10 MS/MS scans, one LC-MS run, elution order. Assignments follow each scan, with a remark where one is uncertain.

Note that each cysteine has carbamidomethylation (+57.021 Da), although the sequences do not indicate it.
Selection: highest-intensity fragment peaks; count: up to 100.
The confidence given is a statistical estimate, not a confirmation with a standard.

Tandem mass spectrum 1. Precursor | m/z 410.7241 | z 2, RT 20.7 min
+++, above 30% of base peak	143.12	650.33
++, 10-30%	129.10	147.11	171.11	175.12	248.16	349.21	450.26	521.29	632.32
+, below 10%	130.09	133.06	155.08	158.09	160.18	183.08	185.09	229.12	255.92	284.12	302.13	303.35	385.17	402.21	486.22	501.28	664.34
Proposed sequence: AVEATTTK (95%)
Molecular formula: C34H61N9O14
Calculated mass: 819.4338 Da
Peaks accounted for: y1-18 = 129.10 | y1-17 = 130.09 | a2 = 143.12 | y1 = 147.11 | b2 = 171.11 | internal VE = 229.12 | y2 = 248.16 | internal EAT-18 = 284.12 | internal EAT = 302.13 | y3 = 349.21 | precursor-17^2 = 402.21 | y4 = 450.26 | y5 = 521.29 | y6-18 = 632.32 | y6 = 650.33

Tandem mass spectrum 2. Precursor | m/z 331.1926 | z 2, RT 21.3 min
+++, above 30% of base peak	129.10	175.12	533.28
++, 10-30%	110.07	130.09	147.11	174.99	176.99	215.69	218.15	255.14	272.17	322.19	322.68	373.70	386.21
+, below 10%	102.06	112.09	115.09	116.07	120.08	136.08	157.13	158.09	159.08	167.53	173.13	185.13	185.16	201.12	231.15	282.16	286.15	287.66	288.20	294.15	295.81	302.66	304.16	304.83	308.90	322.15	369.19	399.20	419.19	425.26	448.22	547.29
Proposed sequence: no reliable match

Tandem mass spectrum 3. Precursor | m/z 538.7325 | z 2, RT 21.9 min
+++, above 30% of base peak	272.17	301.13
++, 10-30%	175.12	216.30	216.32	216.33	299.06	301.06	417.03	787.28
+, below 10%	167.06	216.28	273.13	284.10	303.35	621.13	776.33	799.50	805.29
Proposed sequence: YHTQCDPR (60%) / other (40%)
Peaks accounted for: y1 = 175.12 | y2 = 272.17 | a2 = 273.13 | b2 = 301.13 | y6 = 776.33 | b6-18 = 787.28 | b6 = 805.29

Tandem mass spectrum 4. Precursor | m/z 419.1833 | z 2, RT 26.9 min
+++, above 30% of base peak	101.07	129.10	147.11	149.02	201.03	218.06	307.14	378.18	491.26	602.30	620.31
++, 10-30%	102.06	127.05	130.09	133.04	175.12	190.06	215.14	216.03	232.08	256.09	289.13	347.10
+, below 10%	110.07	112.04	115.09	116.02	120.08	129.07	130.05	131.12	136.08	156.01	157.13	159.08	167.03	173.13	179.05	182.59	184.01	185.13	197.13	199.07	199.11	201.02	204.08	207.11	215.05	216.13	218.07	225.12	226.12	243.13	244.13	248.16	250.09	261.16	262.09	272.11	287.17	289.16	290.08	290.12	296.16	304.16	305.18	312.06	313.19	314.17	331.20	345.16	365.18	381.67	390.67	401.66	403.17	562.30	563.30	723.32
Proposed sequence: GCEIACK (98%)
Molecular formula: C32H56N10O12S2
Calculated mass: 836.3521 Da
Peaks accounted for: imm E = 102.06 | y1-18 = 129.10 | y1-17 = 130.09 | imm C(cam) = 133.04 | y1 = 147.11 | internal IA-28 = 157.13 | internal IA = 185.13 | a2 = 190.06 | internal AC-28 = 204.08 | internal EI-28 = 215.14 | b2 = 218.06 | internal EI-18 = 225.12 | internal AC = 232.08 | internal EI = 243.13 | internal CE-28 = 262.09 | y2-18 = 289.13 | internal CE = 290.08 | y2-17 = 290.12 | internal EIA-18 = 296.16 | y2 = 307.14 | internal EIA = 314.17 | internal IAC = 345.16 | b3 = 347.10 | y3 = 378.18 | y6-18^2 = 381.67 | y6^2 = 390.67 | internal CEI = 403.17 | y4 = 491.26 | y5-18 = 602.30 | y5 = 620.31

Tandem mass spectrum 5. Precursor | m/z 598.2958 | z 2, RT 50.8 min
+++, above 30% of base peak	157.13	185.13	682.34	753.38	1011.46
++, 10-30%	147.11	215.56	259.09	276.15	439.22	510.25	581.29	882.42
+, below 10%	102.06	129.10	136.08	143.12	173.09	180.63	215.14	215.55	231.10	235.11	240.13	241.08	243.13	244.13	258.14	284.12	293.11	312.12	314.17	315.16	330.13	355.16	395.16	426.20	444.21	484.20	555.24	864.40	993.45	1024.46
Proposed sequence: LAEEAETFSAK (90%)
Molecular formula: C52H82N12O20
Calculated mass: 1194.5768 Da
Peaks accounted for: imm E = 102.06 | y1-18 = 129.10 | y1 = 147.11 | a2 = 157.13 | b2 = 185.13 | internal ET = 231.10 | internal FS = 235.11 | internal EE-18 = 241.08 | internal EE = 259.09 | internal AEE-18 = 312.12 | b3 = 314.17 | internal AEE = 330.13 | y6 = 682.34 | y7 = 753.38 | y8-18 = 864.40 | y8 = 882.42 | y9-18 = 993.45 | y9 = 1011.46

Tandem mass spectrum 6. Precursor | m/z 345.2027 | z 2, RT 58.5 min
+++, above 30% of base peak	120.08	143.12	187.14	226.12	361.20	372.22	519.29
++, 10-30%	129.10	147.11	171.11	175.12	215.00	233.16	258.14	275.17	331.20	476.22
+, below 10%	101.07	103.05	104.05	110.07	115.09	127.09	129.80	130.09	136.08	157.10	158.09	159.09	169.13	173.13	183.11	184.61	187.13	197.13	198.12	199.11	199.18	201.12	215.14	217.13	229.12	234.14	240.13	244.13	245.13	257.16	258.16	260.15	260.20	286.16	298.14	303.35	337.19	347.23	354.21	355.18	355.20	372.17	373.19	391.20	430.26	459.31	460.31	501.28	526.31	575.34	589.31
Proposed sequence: none found

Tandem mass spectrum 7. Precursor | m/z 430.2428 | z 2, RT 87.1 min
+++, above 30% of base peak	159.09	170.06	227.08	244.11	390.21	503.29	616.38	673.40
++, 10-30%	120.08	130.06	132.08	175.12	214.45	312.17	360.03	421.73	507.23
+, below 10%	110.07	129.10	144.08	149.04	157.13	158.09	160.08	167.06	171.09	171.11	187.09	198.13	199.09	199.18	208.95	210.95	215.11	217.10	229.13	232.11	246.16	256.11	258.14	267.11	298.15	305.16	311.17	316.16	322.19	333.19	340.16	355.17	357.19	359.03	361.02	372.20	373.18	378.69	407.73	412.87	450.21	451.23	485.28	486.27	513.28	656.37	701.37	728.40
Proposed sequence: WGIIGSAR (99%)
Molecular formula: C39H62N12O10
Calculated mass: 858.4712 Da
Peaks accounted for: y1-17 = 158.09 | imm W = 159.09 | internal GI = 171.11 | y1 = 175.12 | y2-17 = 229.13 | b2 = 244.11 | y2 = 246.16 | internal IGS = 258.14 | y3-17 = 316.16 | y3 = 333.19 | b3 = 357.19 | y4-18 = 372.20 | y4-17 = 373.18 | y4 = 390.21 | precursor-17^2 = 421.73 | y5-18 = 485.28 | y5-17 = 486.27 | y5 = 503.29 | y6 = 616.38 | y7-17 = 656.37 | y7 = 673.40

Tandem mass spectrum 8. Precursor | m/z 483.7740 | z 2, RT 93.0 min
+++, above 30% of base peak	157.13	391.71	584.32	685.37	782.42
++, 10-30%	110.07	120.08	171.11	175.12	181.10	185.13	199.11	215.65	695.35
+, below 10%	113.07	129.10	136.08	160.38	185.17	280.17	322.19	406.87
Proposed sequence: LAPTVYFR (90%)
Molecular formula: C47H71N11O11
Calculated mass: 965.5335 Da
Peaks accounted for: imm F = 120.08 | imm Y = 136.08 | a2 = 157.13 | internal PT-28 = 171.11 | y1 = 175.12 | internal PT-18 = 181.10 | b2 = 185.13 | internal PT = 199.11 | y2 = 322.19 | y6^2 = 391.71 | y4 = 584.32 | y5 = 685.37 | y6 = 782.42

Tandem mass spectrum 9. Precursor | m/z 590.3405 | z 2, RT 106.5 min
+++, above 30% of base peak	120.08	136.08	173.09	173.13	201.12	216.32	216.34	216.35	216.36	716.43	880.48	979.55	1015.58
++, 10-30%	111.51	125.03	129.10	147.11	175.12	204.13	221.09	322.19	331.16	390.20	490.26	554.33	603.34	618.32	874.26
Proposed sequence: unassigned

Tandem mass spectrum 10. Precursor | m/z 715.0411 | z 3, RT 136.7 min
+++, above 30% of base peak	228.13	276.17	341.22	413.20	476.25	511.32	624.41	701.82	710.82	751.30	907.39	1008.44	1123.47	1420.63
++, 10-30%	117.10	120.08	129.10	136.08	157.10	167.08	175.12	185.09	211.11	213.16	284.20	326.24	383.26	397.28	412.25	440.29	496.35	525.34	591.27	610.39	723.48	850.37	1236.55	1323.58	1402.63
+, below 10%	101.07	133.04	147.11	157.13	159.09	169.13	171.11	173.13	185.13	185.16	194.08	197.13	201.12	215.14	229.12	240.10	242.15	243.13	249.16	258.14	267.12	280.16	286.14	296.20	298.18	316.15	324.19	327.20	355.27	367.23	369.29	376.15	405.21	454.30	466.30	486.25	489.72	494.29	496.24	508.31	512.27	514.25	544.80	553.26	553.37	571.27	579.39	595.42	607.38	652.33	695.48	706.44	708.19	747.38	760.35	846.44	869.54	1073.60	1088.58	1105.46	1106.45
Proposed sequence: no peptide assigned

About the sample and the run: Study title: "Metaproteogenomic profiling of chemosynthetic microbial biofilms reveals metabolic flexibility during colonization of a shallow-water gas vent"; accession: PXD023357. Conditions of this sample: organism: microbial mat metagenome (Epsilon- and Gammaproteobacteria); material: filamentous microbial biofilm; setting: shallow-water marine gas vent, about 3 m depth; extract: total protein, Laemmli buffer and urea, in-gel trypsin digest; method: label-free nanoLC-MS/MS, C18, Q Exactive HF, data-dependent acquisition. The digesting enzyme was trypsin.